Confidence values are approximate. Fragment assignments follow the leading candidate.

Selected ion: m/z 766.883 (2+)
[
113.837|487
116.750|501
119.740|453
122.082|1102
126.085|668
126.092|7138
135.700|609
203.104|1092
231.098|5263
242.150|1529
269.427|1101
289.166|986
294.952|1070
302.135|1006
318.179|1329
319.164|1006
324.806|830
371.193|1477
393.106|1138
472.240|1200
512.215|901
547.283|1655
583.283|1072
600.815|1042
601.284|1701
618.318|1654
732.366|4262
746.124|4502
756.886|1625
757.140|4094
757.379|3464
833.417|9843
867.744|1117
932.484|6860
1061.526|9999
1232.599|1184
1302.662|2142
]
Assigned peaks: 318.18 [y3], 547.28 [y6], 618.32 [y7], 732.37 [y8], 833.42 [y9], 932.48 [y10], 1061.53 [y11], 1302.66 [y13], 231.10 [b2], 302.14 [b3], 472.24 [b4], 601.28 [b5], 583.28 [b5-H2O], 203.10 [a2], 242.15 [AK(+42.01) internal], 371.19 [EAK(+42.01) internal], 126.09 [Imm-K(ac)-NH3]
Suggested sequence: TEAK(+42.01)EVTNASAAGNK (very high)
Modifications: acetylation on K4
Chemical formula: C62H105N19O26
Species: Homo sapiens
Observed mass: 1531.751 Da

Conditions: Sample source (organism): Homo sapiens. Digestion was done with trypsin. The fragmentation method was HCD.